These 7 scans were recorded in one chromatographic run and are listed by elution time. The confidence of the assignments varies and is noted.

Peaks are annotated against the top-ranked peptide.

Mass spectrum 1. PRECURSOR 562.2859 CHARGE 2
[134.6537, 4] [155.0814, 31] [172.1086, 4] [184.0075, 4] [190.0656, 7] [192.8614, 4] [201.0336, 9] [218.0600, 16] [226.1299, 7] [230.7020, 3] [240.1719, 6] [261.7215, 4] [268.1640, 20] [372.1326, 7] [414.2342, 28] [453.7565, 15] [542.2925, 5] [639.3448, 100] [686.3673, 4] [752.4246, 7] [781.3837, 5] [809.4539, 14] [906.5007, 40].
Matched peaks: 414.2342 = y4, 542.2925 = y6, 639.3448 = y7, 752.4246 = y8, 809.4539 = y9, 906.5007 = y10, 453.7565 = y10^2+, 218.0600 = b2, 372.1326 = b4, 190.0656 = a2, 155.0814 = int. PG, 268.1640 = int. PGL
Proposed peptides:
1. GC[Carbamidomethyl]PGLPGAP[Oxidation]GPK (0.70)

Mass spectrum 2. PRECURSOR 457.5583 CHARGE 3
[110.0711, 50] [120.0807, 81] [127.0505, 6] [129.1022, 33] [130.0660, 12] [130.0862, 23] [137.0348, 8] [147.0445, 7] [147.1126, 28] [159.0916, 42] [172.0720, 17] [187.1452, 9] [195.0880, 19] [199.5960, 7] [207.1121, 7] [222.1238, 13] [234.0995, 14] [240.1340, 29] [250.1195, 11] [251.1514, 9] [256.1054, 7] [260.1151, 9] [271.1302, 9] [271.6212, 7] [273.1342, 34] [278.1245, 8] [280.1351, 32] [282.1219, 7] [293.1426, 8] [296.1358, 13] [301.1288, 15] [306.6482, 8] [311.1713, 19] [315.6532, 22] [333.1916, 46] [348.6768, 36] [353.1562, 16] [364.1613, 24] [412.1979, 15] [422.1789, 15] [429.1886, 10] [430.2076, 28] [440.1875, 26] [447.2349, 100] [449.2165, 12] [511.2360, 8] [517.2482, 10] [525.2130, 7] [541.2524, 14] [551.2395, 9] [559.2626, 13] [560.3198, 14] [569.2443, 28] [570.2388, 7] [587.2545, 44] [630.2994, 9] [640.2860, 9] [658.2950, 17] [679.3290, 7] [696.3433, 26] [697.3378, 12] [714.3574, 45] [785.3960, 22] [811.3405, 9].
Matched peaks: none made
Proposed peptides: no peptide assigned

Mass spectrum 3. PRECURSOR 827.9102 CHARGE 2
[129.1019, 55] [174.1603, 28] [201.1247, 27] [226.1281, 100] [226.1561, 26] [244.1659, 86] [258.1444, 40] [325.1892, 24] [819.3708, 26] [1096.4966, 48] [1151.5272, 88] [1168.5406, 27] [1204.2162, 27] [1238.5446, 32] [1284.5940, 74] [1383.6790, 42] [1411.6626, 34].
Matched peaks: 244.1659 = y2, 1096.4966 = y9, 1284.5940 = y11, 258.1444 = b3, 1151.5272 = b11, 1411.6626 = b13, 129.1019 = y1-18, 226.1561 = y2-18
Proposed peptides:
1. TGVITSPDFPNPYPK plus a sodium ion in place of a proton (+21.982 Da), site not determined (0.40)

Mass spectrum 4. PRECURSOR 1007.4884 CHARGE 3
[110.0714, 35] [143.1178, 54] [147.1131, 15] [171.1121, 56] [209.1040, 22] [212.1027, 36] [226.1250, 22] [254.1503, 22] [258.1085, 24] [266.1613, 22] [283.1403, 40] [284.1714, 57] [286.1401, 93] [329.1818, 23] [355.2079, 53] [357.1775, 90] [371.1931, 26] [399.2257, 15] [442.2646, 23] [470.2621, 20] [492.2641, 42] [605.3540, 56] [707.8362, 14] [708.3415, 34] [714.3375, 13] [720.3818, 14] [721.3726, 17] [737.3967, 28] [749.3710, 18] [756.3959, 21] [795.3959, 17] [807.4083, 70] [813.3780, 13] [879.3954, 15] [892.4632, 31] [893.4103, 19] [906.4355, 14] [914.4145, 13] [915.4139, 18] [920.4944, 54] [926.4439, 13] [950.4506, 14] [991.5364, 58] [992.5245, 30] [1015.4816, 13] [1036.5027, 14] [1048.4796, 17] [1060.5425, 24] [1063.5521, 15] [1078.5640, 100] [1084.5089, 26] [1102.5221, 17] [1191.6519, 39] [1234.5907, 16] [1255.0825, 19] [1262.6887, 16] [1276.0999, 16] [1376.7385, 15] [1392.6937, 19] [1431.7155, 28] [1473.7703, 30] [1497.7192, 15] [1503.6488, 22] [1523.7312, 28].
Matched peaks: none made
Proposed peptides: unassigned

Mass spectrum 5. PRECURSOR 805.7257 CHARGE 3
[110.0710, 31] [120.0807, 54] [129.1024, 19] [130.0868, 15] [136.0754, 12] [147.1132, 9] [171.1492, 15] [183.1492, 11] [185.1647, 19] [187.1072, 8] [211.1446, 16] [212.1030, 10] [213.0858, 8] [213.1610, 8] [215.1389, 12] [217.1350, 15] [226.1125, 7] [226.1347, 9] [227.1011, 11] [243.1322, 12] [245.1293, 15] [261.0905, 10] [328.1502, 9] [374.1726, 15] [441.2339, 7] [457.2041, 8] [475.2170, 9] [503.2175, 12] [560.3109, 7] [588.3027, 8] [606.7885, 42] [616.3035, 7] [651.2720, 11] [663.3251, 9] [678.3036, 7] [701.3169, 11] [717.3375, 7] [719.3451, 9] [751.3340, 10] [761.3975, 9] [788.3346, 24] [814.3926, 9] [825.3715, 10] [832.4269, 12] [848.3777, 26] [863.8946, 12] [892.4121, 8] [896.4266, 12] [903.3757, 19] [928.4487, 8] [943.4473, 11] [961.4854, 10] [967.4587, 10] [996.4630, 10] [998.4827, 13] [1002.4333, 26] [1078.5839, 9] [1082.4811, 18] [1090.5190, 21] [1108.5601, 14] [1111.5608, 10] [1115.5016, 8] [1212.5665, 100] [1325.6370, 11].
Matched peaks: 147.1132 = y1, 651.2720 = y5, 788.3346 = y6, 903.3757 = y7, 1002.4333 = y8, 1115.5016 = y9, 1212.5665 = y10, 606.7885 = y10^2+, 1325.6370 = y11, 663.3251 = y11^2+, 245.1293 = b2, 374.1726 = b3, 475.2170 = b4, 588.3027 = b5, 719.3451 = b6, 848.3777 = b7, 961.4854 = b8, 1090.5190 = b9, 129.1024 = y1-18, 130.0868 = y1-17, 457.2041 = b4-18, 943.4473 = b8-18, 217.1350 = a2, 560.3109 = a5, 183.1492 = int. IP-28, 185.1647 = int. IV-28, 211.1446 = int. IP, 213.1610 = int. IV, 215.1389 = int. TL, 227.1011 = int. PE, 243.1322 = int. EI, 261.0905 = int. ME, 328.1502 = int. PET, 441.2339 = int. PETL, 503.2175 = int. MEIE, 701.3169 = int. PETLME, 110.0710 = H immonium, 120.0807 = F immonium
Proposed peptides:
1. FPETLMEIEIPIVDHS[Formyl]TC[Carbamidomethyl]QK (0.55)
2. FPETLMEIEIPIVDHST[Formyl]C[Carbamidomethyl]QK (0.30)
The doubt is over which residue is modified.

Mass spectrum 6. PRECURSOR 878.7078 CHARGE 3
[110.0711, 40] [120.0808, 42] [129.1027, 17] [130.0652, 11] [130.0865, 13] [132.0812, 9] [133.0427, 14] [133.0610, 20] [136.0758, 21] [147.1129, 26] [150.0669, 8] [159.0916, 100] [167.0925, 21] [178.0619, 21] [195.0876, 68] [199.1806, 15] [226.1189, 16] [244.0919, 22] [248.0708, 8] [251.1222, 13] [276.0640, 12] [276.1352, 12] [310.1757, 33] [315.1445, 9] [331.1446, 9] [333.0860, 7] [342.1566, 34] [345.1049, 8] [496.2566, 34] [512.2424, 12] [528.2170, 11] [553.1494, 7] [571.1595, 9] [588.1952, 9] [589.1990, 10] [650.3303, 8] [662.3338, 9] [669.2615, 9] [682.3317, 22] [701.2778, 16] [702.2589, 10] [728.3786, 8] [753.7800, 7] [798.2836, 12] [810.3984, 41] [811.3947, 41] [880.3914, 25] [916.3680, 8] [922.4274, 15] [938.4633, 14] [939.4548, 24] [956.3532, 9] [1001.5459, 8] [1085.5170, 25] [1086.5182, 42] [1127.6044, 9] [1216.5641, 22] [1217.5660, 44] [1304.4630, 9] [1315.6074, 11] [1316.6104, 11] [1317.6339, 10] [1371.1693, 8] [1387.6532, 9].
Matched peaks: 147.1129 = y1, 310.1757 = y2, 496.2566 = y3, 682.3317 = y4, 810.3984 = y6, 1086.5182 = y8, 1217.5660 = y9, 1316.6104 = y10, 1387.6532 = y11, 244.0919 = b2, 588.1952 = b5, 701.2778 = b6, 916.3680 = b8, 129.1027 = y1-18, 130.0865 = y1-17, 922.4274 = y7-17, 571.1595 = b5-17, 798.2836 = b7-17, 956.3532 = b9-17, 315.1445 = int. GAW, 331.1446 = int. C[Carbamidomethyl]AV, 345.1049 = int. DND, 120.0808 = F immonium, 133.0427 = C(cam) immonium, 136.0758 = Y immonium, 159.0916 = W immonium, 811.3947 = y6 isotope
Proposed peptides:
1. DQDNDLNTGNC[Carbamidomethyl]AVMFQ[Deamidated]GAWWYK (0.35)
2. DQDNDLNTGN[Deamidated]C[Carbamidomethyl]AVMFQGAWWYK (0.15)
3. DQDNDLNTGNC[Carbamidomethyl]AVMFQGAWWYK picked at isotope +1 (0.15)

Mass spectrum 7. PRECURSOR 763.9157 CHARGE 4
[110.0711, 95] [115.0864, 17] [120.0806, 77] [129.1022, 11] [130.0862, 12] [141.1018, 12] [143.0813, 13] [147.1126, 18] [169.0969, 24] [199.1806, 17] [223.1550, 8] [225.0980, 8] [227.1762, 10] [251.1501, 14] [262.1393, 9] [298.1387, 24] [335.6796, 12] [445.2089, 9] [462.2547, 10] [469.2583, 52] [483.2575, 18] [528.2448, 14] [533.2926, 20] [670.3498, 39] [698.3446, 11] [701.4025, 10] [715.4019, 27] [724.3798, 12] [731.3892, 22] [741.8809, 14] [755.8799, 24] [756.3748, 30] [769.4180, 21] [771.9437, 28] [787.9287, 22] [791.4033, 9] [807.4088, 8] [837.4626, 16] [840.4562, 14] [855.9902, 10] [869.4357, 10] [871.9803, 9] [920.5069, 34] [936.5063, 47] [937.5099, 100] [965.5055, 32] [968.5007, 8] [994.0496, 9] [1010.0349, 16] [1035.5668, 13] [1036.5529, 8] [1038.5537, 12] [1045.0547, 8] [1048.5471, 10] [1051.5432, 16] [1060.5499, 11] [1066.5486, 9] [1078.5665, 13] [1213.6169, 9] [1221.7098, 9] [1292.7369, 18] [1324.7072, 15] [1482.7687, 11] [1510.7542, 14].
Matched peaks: 147.1126 = y1, 262.1393 = y2, 462.2547 = y4, 533.2926 = y5, 670.3498 = y6, 335.6796 = y6^2+, 769.4180 = y7, 840.4562 = y8, 937.5099 = y9, 469.2583 = y9^2+, 1066.5486 = y10, 1213.6169 = y11, 1510.7542 = y14, 755.8799 = y14^2+, 227.1762 = b2, 724.3798 = b6, 837.4626 = b7, 1221.7098 = b11, 1292.7369 = b12, 715.4019 = b13^2+, 771.9437 = b14^2+, 855.9902 = b16^2+, 920.5069 = b17^2+, 994.0496 = b18^2+, 129.1022 = y1-18, 130.0862 = y1-17, 1048.5471 = y10-18, 698.3446 = y13-18^2+, 199.1806 = a2, 115.0864 = int. AA-28, 141.1018 = int. PA-28, 143.0813 = int. AA, 169.0969 = int. PA, 223.1550 = int. HL-28, 225.0980 = int. SH, 251.1501 = int. HL, 298.1387 = int. PAE, 445.2089 = int. PAEF, 110.0711 = H immonium, 120.0806 = F immonium, 756.3748 = y14^2+ isotope
Proposed peptides:
1. LLSHC[Carbamidomethyl]LLVTLAAHLPAEFT[Formyl]PAVHASLDK (0.90)
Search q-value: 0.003

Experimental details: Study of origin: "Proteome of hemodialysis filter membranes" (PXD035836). Material from Homo sapiens was analysed. Dialyzers rinsed with saline, adsorbed proteins eluted with chaotropic buffer; SP3 digestion with trypsin/LysC, peptide desalting; nanoLC C18 reversed phase, label-free DDA on Orbitrap Fusion Lumos or Orbitrap Exploris 480 with FAIMS (-40/-60 V), technical duplicates. The sample: material: hemodialysis membrane eluate; clinical group: end stage renal disease; treatment: hemodialysis; extract: chaotropic buffer elution; time: day 9; method: Orbitrap Exploris 480 with FAIMS. Peptides were produced with trypsin as the protease. Spectra were acquired by HCD fragmentation.